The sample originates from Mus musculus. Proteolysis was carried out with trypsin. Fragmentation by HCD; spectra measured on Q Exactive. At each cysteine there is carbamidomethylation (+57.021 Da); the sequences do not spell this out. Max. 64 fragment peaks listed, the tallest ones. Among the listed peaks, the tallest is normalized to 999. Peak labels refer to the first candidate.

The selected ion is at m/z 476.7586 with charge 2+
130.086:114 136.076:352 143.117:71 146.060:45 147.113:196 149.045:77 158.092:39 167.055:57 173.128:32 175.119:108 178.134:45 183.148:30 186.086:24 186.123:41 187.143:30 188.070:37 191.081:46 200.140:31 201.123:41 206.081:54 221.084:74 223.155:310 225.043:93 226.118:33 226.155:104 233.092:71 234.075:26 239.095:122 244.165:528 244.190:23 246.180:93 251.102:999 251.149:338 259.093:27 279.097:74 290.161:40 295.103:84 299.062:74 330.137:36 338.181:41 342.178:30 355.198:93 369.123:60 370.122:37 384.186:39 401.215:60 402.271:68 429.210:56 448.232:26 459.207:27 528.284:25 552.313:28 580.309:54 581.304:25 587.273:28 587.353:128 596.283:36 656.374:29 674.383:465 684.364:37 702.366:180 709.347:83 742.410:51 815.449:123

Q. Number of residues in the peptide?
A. 8 residues long.

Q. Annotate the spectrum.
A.
- 147.113: y1 +K
- 244.165: y2 +P
- 702.366: y6
- 815.449: y7 +L
- 251.149: b2 +HL
- 338.181: b3 +S
- 580.309: b5 +LE
- 709.347: b6 +E
- 130.086: y1-NH3
- 226.155: y2-H2O
- 355.198: y3-H2O
- 223.155: a2
- 552.313: a5
- 459.207: internal SLEE

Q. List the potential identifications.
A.
1) HLSLEEPK: 0.99

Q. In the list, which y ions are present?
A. y1, y2, y6 and y7.

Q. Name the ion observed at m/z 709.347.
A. m/z: 709.347 | Ion: b6 | Description: the first 6 residues (HLSLEE), charge 1+